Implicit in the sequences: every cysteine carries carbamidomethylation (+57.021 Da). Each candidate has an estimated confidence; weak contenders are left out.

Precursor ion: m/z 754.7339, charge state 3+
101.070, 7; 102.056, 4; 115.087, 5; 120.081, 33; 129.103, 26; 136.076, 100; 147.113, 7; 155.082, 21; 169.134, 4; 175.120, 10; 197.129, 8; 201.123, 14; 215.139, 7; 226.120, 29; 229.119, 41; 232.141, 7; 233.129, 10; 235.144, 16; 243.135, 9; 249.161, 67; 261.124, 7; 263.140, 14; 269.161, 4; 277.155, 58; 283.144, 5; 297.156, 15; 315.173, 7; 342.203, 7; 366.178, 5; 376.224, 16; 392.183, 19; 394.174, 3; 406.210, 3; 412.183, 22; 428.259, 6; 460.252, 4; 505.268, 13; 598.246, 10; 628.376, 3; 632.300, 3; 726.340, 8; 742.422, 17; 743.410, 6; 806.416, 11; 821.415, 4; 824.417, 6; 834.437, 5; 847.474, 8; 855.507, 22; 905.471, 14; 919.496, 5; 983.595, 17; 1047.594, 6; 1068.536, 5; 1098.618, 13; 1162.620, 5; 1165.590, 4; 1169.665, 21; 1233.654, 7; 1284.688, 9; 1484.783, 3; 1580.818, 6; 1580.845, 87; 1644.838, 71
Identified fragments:
102.056	E immonium
136.076	Y immonium
175.120	y1+
226.120	internal PGA
232.141	y2+
249.161	a2+
277.155	b2+
297.156	internal PGAA
342.203	internal VEI
376.224	b3+
392.183	internal YVE
412.183	internal PGAAD
428.259	y4-CH4SO+
460.252	y8++
505.268	b4+
628.376	y6-CH4SO+
742.422	y7-CH4SO+
806.416	y7+
855.507	y8-CH4SO+
919.496	y8+
983.595	y9-CH4SO+
1047.594	y9+
1098.618	y10-CH4SO+
1162.620	y10+
1169.665	y11-CH4SO+
1233.654	y11+
1284.688	y12-CH4SO+
1580.845	y16-CH4SO+
1644.838	y16+
Best match: IYVEIPGAADADKINSIIM(ox)GR 99%
Mods: oxidation on M19; Molecular formula: C99H164N26O32S; Theoretical neutral mass: 2261.1726 Da; Matched intensity: 66%; Bonds covered: 11 of 20; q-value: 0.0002; Order taken from the database: I1-Y2, P6-D10, N15-M19

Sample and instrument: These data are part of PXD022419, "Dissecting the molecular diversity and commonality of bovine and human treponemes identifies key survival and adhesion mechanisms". The sample: organism: Treponema sp. T19; material: cell pellet. Digestion was done with trypsin. Analysis was carried out on Q Exactive.